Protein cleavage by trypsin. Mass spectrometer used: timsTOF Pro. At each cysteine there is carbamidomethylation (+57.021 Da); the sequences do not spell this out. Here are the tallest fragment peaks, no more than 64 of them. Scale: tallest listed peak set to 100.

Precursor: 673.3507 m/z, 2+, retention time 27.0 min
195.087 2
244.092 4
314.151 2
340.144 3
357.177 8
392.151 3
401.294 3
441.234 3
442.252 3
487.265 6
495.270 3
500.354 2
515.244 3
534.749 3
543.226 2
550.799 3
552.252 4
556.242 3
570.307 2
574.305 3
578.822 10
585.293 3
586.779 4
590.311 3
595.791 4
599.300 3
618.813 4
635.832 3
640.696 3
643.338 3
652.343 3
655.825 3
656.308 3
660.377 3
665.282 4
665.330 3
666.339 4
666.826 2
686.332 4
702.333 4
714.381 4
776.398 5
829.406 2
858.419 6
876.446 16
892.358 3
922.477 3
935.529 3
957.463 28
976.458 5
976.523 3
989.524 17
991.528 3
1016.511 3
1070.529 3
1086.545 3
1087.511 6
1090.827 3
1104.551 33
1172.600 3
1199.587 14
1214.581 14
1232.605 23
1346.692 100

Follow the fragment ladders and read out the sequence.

The precursor ion at m/z 673.3507 carries charge 2+, so its neutral mass is 1344.687 Da.

Beginning at water plus a proton (19.018), read the y ions from the C-terminus:
y(n) 660.377: +641.359 = a stretch that the mass alone does not identify
y(n) 876.446: +216.069 = a gap that fits D + T, or E + S (order open)
y(n) 989.524: +113.078 = L/I
y(n) 1104.551: +115.027 = D
y(n) 1232.605: +128.054 = Q
What is left from the last y ion to MH+: 113.09 = L/I

For the b series, read from the N-terminus and start from a proton (1.007):
b(n) 357.177: +356.170 = a stretch that the mass alone does not identify
b(n) 686.332: +329.155 = a stretch that the mass alone does not identify
b(n) 957.463: +271.131 = a gap that fits D + R (order open)
b(n) 1070.529: +113.066 = L/I
b(n) 1199.587: +129.058 = E
Step from the final b ion to the whole peptide (MH+ - H2O): 128.10 = K

These steps get as far as LQDL{216.069}{271.131}LEK, leaving the gaps open. Each L may be isoleucine.

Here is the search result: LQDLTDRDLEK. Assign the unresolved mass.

TD weighs 216.075, for the gap of 216.069.
RD weighs 271.128, for the gap of 271.131.
Whole peptide: calculated 1344.689 Da, measured 1344.687.

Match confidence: confident, 99%
Assignments: 660.38 = y5, 876.45 = y7, 989.52 = y8, 495.27 = y8^2+, 1104.55 = y9, 1232.61 = y10, 357.18 = b3, 686.33 = b6, 957.46 = b8, 1070.53 = b9, 1199.59 = b10, 643.34 = y5-NH3, 858.42 = y7-H2O, 1086.55 = y9-H2O, 1087.51 = y9-NH3, 1214.58 = y10-H2O, 340.14 = b3-NH3, 244.09 = internal QD